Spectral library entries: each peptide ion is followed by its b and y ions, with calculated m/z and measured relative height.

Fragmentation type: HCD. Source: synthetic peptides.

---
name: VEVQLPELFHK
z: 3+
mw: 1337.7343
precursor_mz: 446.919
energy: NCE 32
msms:
- m_z: 147.113
  i: 90
  annotation: "y1"
- m_z: 229.118
  i: 719
  annotation: "b2"
- m_z: 272.666
  i: 20
  annotation: "y4^2"
- m_z: 284.172
  i: 380
  annotation: "y2"
- m_z: 328.187
  i: 170
  annotation: "b3"
- m_z: 385.713
  i: 330
  annotation: "y6^2"
- m_z: 431.240
  i: 180
  annotation: "y3"
- m_z: 442.255
  i: 40
  annotation: "y7^2"
- m_z: 456.245
  i: 130
  annotation: "b4"
- m_z: 544.324
  i: 220
  annotation: "y4"
- m_z: 555.819
  i: 20
  annotation: "y9^2"
- m_z: 569.329
  i: 50
  annotation: "b5"
- m_z: 673.367
  i: 160
  annotation: "y5"
- m_z: 770.420
  i: 999
  annotation: "y6"
- m_z: 883.504
  i: 240
  annotation: "y7"
- m_z: 1011.562
  i: 40
  annotation: "y8"

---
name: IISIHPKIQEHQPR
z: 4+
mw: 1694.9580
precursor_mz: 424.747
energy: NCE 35
msms:
- m_z: 175.119
  i: 100
  annotation: "y1"
- m_z: 227.175
  i: 70
  annotation: "b2"
- m_z: 269.148
  i: 90
  annotation: "y4^2"
- m_z: 272.172
  i: 300
  annotation: "y2"
- m_z: 314.207
  i: 10
  annotation: "b3"
- m_z: 331.205
  i: 30
  annotation: "b6^2"
- m_z: 378.212
  i: 70
  annotation: "y9^3"
- m_z: 397.699
  i: 30
  annotation: "y6^2"
- m_z: 400.230
  i: 190
  annotation: "y3"
- m_z: 423.899
  i: 420
  annotation: "y10^3"
- m_z: 454.241
  i: 130
  annotation: "y7^2"
- m_z: 461.593
  i: 10
  annotation: "y11^3"
- m_z: 490.604
  i: 130
  annotation: "y12^3"
- m_z: 518.288
  i: 210
  annotation: "y8^2"
- m_z: 528.299
  i: 50
  annotation: "y13^3"
- m_z: 537.289
  i: 250
  annotation: "y4"
- m_z: 566.815
  i: 999
  annotation: "y9^2"
- m_z: 635.344
  i: 150
  annotation: "y10^2"
- m_z: 666.332
  i: 150
  annotation: "y5"
- m_z: 735.402
  i: 60
  annotation: "y12^2"
- m_z: 794.390
  i: 190
  annotation: "y6"
- m_z: 907.474
  i: 210
  annotation: "y7"
- m_z: 1035.569
  i: 60
  annotation: "y8"
- m_z: 1132.622
  i: 120
  annotation: "y9"

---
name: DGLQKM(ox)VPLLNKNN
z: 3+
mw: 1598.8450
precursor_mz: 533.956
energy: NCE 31
msms:
- m_z: 133.061
  i: 90
  annotation: "y1"
- m_z: 173.056
  i: 90
  annotation: "b2"
- m_z: 247.104
  i: 70
  annotation: "y2"
- m_z: 286.140
  i: 250
  annotation: "b3"
- m_z: 301.666
  i: 60
  annotation: "y5^2"
- m_z: 345.168
  i: 410
  annotation: "b6^2"
- m_z: 375.199
  i: 350
  annotation: "y3"
- m_z: 394.702
  i: 100
  annotation: "b7^2"
- m_z: 406.735
  i: 599
  annotation: "y7^2"
- m_z: 414.198
  i: 300
  annotation: "b4"
- m_z: 443.229
  i: 200
  annotation: "b8^2"
- m_z: 489.242
  i: 659
  annotation: "y4"
- m_z: 542.293
  i: 440
  annotation: "b5"
- m_z: 602.326
  i: 789
  annotation: "y5"
- m_z: 689.329
  i: 959
  annotation: "b6"
- m_z: 715.410
  i: 310
  annotation: "y6"
- m_z: 788.397
  i: 679
  annotation: "b7"
- m_z: 812.462
  i: 999
  annotation: "y7"
- m_z: 998.534
  i: 110
  annotation: "b9"

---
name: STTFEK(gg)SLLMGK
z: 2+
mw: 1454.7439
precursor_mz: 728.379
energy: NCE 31
msms:
- m_z: 147.113
  i: 200
  annotation: "y1"
- m_z: 189.087
  i: 220
  annotation: "b2"
- m_z: 204.134
  i: 999
  annotation: "y2"
- m_z: 290.135
  i: 110
  annotation: "b3"
- m_z: 335.175
  i: 859
  annotation: "y3"
- m_z: 437.203
  i: 40
  annotation: "b4"
- m_z: 448.259
  i: 380
  annotation: "y4"
- m_z: 510.281
  i: 110
  annotation: "y8^2"
- m_z: 561.343
  i: 200
  annotation: "y5"
- m_z: 566.246
  i: 70
  annotation: "b5"
- m_z: 583.816
  i: 420
  annotation: "y9^2"
- m_z: 634.339
  i: 519
  annotation: "y10^2"
- m_z: 648.375
  i: 629
  annotation: "y6"
- m_z: 684.863
  i: 90
  annotation: "y11^2"
- m_z: 808.384
  i: 120
  annotation: "b6"
- m_z: 890.513
  i: 649
  annotation: "y7"
- m_z: 895.416
  i: 30
  annotation: "b7"
- m_z: 1008.500
  i: 70
  annotation: "b8"
- m_z: 1019.555
  i: 729
  annotation: "y8"
- m_z: 1121.584
  i: 160
  annotation: "b9"
- m_z: 1166.624
  i: 529
  annotation: "y9"
- m_z: 1252.624
  i: 100
  annotation: "b10"
- m_z: 1267.672
  i: 280
  annotation: "y10"

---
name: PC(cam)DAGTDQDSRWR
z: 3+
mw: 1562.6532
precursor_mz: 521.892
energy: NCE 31
msms:
- m_z: 175.119
  i: 110
  annotation: "y1"
- m_z: 258.091
  i: 130
  annotation: "b2"
- m_z: 302.669
  i: 240
  annotation: "y4^2"
- m_z: 361.198
  i: 20
  annotation: "y2"
- m_z: 373.118
  i: 80
  annotation: "b3"
- m_z: 424.212
  i: 280
  annotation: "y6^2"
- m_z: 444.155
  i: 30
  annotation: "b4"
- m_z: 481.726
  i: 20
  annotation: "y7^2"
- m_z: 532.249
  i: 20
  annotation: "y8^2"
- m_z: 560.760
  i: 130
  annotation: "y9^2"
- m_z: 596.279
  i: 480
  annotation: "y10^2"
- m_z: 604.331
  i: 60
  annotation: "y4"
- m_z: 653.792
  i: 649
  annotation: "y11^2"
- m_z: 717.251
  i: 20
  annotation: "b7"
- m_z: 733.807
  i: 999
  annotation: "y12^2"
- m_z: 847.417
  i: 20
  annotation: "y6"
- m_z: 960.336
  i: 20
  annotation: "b9"

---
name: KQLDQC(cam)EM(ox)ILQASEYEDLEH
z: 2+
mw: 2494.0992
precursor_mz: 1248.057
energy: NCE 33
msms:
- m_z: 156.077
  i: 999
  annotation: "y1"
- m_z: 257.161
  i: 60
  annotation: "b2"
- m_z: 285.119
  i: 270
  annotation: "y2"
- m_z: 370.245
  i: 120
  annotation: "b3"
- m_z: 398.203
  i: 190
  annotation: "y3"
- m_z: 485.272
  i: 230
  annotation: "b4"
- m_z: 513.230
  i: 210
  annotation: "y4"
- m_z: 613.330
  i: 60
  annotation: "b5"
- m_z: 638.307
  i: 20
  annotation: "b10^2"
- m_z: 642.273
  i: 130
  annotation: "y5"
- m_z: 702.336
  i: 20
  annotation: "b11^2"
- m_z: 737.855
  i: 20
  annotation: "b12^2"
- m_z: 773.361
  i: 60
  annotation: "b6"
- m_z: 805.336
  i: 160
  annotation: "y6"
- m_z: 902.404
  i: 80
  annotation: "b7"
- m_z: 934.379
  i: 70
  annotation: "y7"
- m_z: 1021.411
  i: 160
  annotation: "y8"
- m_z: 1049.439
  i: 70
  annotation: "b8"
- m_z: 1092.448
  i: 170
  annotation: "y9"
- m_z: 1162.523
  i: 90
  annotation: "b9"
- m_z: 1220.507
  i: 70
  annotation: "y10"
- m_z: 1275.607
  i: 80
  annotation: "b10"
- m_z: 1333.591
  i: 70
  annotation: "y11"
- m_z: 1403.666
  i: 20
  annotation: "b11"
- m_z: 1446.675
  i: 20
  annotation: "y12"
- m_z: 1474.703
  i: 20
  annotation: "b12"

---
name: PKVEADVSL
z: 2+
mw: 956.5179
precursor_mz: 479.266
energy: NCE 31
msms:
- m_z: 132.102
  i: 739
  annotation: "y1"
- m_z: 219.134
  i: 999
  annotation: "y2"
- m_z: 226.155
  i: 250
  annotation: "b2"
- m_z: 320.669
  i: 140
  annotation: "b6^2"
- m_z: 325.223
  i: 150
  annotation: "b3"
- m_z: 370.203
  i: 50
  annotation: "b7^2"
- m_z: 413.719
  i: 40
  annotation: "b8^2"
- m_z: 454.266
  i: 100
  annotation: "b4"
- m_z: 525.303
  i: 140
  annotation: "b5"
- m_z: 640.330
  i: 599
  annotation: "b6"
- m_z: 739.398
  i: 440
  annotation: "b7"
- m_z: 826.430
  i: 270
  annotation: "b8"

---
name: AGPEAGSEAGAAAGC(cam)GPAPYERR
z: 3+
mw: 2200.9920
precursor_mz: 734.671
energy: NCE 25
msms:
- m_z: 226.119
  i: 23
  annotation: "b3"
- m_z: 355.161
  i: 126
  annotation: "b4"
- m_z: 426.198
  i: 207
  annotation: "b5"
- m_z: 483.220
  i: 46
  annotation: "b6"
- m_z: 570.252
  i: 23
  annotation: "b7"
- m_z: 617.293
  i: 23
  annotation: "y11^2"
- m_z: 652.812
  i: 23
  annotation: "y12^2"
- m_z: 688.330
  i: 23
  annotation: "y13^2"
- m_z: 699.294
  i: 23
  annotation: "b8"
- m_z: 716.841
  i: 103
  annotation: "y14^2"
- m_z: 752.360
  i: 103
  annotation: "y15^2"
- m_z: 770.332
  i: 11
  annotation: "b9"
- m_z: 816.881
  i: 103
  annotation: "y16^2"
- m_z: 860.397
  i: 172
  annotation: "y17^2"
- m_z: 888.908
  i: 999
  annotation: "y18^2"
- m_z: 924.426
  i: 505
  annotation: "y19^2"
- m_z: 988.948
  i: 115
  annotation: "y20^2"
- m_z: 1037.474
  i: 34
  annotation: "y21^2"

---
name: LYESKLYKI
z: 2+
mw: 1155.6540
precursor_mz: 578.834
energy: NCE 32
msms:
- m_z: 132.102
  i: 170
  annotation: "y1"
- m_z: 260.197
  i: 290
  annotation: "y2"
- m_z: 277.155
  i: 619
  annotation: "b2"
- m_z: 376.239
  i: 30
  annotation: "y6^2"
- m_z: 406.197
  i: 100
  annotation: "b3"
- m_z: 423.260
  i: 200
  annotation: "y3"
- m_z: 440.761
  i: 30
  annotation: "y7^2"
- m_z: 493.229
  i: 30
  annotation: "b4"
- m_z: 513.287
  i: 50
  annotation: "b8^2"
- m_z: 522.292
  i: 490
  annotation: "y8^2"
- m_z: 536.344
  i: 120
  annotation: "y4"
- m_z: 621.324
  i: 529
  annotation: "b5"
- m_z: 664.439
  i: 100
  annotation: "y5"
- m_z: 734.408
  i: 150
  annotation: "b6"
- m_z: 751.471
  i: 470
  annotation: "y6"
- m_z: 880.514
  i: 999
  annotation: "y7"
- m_z: 897.472
  i: 140
  annotation: "b7"
- m_z: 1025.567
  i: 60
  annotation: "b8"
- m_z: 1043.577
  i: 579
  annotation: "y8"